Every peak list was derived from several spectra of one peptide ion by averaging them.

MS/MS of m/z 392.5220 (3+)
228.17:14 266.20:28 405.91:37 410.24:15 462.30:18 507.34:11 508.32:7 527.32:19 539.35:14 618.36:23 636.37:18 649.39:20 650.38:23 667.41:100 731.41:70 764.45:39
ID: SLFPGM[Oxidation]DHQK, probability 0.85; other, probability 0.15
Mods: oxidation on M6; Calculated monoisotopic mass: 1174.5441 Da; Bonds covered: 3 of 9
Annotation:
405.91  y7-H2O++
527.32  y4
649.39  b6
731.41  y6
764.45  b7

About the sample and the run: Organism: Zea mays. Peptide fragmentation: HCD. MS2 resolution: low (0.5 m/z tolerance).